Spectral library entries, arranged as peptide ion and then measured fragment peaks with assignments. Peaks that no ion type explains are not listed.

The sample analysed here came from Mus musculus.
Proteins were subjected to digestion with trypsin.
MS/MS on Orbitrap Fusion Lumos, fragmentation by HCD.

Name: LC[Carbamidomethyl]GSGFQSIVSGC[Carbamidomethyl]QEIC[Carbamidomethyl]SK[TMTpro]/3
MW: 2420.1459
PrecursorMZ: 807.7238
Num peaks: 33
101.071 6 immonium Q
120.081 7 immonium F
145.061 5 GS internal
218.060 9 C[Carbamidomethyl]G internal
240.098 5 QE-H2O internal
246.127 4 a(2)
258.109 17 QE internal
274.122 8 b(2)
287.081 4 C[Carbamidomethyl]GS-H2O internal
289.096 12 C[Carbamidomethyl]Q internal
305.091 13 C[Carbamidomethyl]GS internal
305.214 11 whole tag
331.143 3 b(3)
346.118 6 GC[Carbamidomethyl]Q internal
349.150 4 GSGF internal
349.695 8 y(3)^2
418.140 7 C[Carbamidomethyl]QE internal
433.150 8 SGC[Carbamidomethyl]Q internal
451.320 46 y(1)
475.161 5 GC[Carbamidomethyl]QE internal
538.352 71 y(2)
594.272 4 a(6)
622.266 3 b(6)
680.372 4 y(3)-H2O
681.359 3 y(3)-NH3
698.383 100 y(3)
732.320 3 b(7)-H2O
750.323 5 b(7)
811.468 23 y(4)
819.345 6 b(8)-H2O
837.358 6 b(8)
940.514 9 y(5)
950.440 4 b(9)
Estimated confidence: confident, 99%

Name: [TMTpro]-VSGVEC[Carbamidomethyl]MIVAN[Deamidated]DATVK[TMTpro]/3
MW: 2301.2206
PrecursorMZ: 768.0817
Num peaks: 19
104.053 22 immonium M
302.098 12 AN[Deamidated]D internal
305.215 15 whole tag
404.285 15 b(1)
451.321 100 y(1)
548.337 13 b(3)
550.388 32 y(2)
647.409 40 b(4)
651.438 28 y(3)
722.475 23 y(4)
776.447 39 b(5)
837.503 9 y(5)
936.480 86 b(6)
952.535 29 y(6)
1005.555 10 y(7)-H2O
1023.567 41 y(7)
1067.520 70 b(7)
1122.641 10 y(8)
1180.602 24 b(8)
Estimated confidence: confident, 99%

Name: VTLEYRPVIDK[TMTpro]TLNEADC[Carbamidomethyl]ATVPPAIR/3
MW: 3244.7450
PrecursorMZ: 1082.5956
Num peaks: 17
175.119 47 y(1)
201.123 15 b(2)
305.216 18 whole tag
379.236 17 PPAI internal
456.293 17 y(4)
536.321 45 b(9)^2
553.347 100 y(5)
652.417 14 y(6)
762.417 30 b(6)
824.499 36 y(8)
860.506 19 b(12)^2
984.535 95 y(9)
1099.567 14 y(10)
1170.598 22 y(11)
1186.647 77 b(10)
1234.157 17 y(20)-NH3^2
1289.176 17 b(20)-NH3^2
Estimated confidence: confident, 99%